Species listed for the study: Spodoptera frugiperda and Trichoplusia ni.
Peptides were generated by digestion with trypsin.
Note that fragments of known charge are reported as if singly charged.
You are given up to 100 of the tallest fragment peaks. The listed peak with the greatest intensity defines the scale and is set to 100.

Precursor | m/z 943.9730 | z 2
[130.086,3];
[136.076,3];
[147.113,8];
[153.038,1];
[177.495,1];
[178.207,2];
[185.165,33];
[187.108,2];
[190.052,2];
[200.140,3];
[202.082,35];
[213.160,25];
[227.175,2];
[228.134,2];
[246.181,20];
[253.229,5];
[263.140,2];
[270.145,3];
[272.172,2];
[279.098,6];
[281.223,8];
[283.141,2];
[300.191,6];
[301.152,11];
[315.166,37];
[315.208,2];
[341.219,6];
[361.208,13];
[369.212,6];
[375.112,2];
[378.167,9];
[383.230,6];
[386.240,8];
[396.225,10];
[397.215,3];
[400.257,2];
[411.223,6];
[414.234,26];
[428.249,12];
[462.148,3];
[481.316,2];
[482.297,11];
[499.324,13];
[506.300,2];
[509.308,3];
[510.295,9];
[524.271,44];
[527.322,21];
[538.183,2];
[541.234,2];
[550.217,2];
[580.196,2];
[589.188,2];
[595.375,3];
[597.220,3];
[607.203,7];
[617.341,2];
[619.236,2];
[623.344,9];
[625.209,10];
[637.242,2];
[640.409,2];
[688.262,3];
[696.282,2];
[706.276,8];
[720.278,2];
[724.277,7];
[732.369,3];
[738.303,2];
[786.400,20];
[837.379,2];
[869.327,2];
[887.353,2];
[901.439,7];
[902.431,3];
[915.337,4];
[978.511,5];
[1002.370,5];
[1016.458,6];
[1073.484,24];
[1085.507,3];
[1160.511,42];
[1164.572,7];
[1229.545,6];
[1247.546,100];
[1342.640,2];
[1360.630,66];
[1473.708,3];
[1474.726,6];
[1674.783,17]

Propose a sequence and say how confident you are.
IVSNLLSSGDDYVYDVK [99%]

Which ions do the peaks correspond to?
y1 = 147.113 | y2 = 246.181 | y3 = 361.208 | y4 = 524.271 | y5 = 623.344 | y6 = 786.400 | y7 = 901.439 | y8 = 1016.458 | y9 = 1073.484 | y10 = 1160.511 | y11 = 1247.546 | y12 = 1360.630 | y13 = 1473.708 | y15 = 1674.783 | b2 = 213.160 | b3 = 300.191 | b4 = 414.234 | b5 = 527.322 | b6 = 640.409 | y1-NH3 = 130.086 | y11-H2O = 1229.545 | b4-H2O = 396.225 | b4-NH3 = 397.215 | b5-H2O = 509.308 | b5-NH3 = 510.295 | a2 = 185.165 | a4 = 386.240 | a5 = 499.324 | VS internal = 187.108 | NL-CO internal = 200.140 | SN internal = 202.082 | LL internal = 227.175 | NL internal = 228.134 | YV internal = 263.140 | DY internal = 279.098 | VSN-H2O internal = 283.141 | VSN internal = 301.152 | SNL internal = 315.166 | NLL internal = 341.219 | SGDD internal = 375.112 | DYV internal = 378.167 | SNLL internal = 428.249 | Imm-Y = 136.076

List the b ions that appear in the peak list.
b2, b3, b4, b5 and b6.

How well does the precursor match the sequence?
Compared with the calculated m/z (943.9727), the error amounts to +0.3 ppm.

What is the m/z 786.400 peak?
Identity of m/z 786.400: y6 - the last 6 residues (YVYDVK), charge 1+.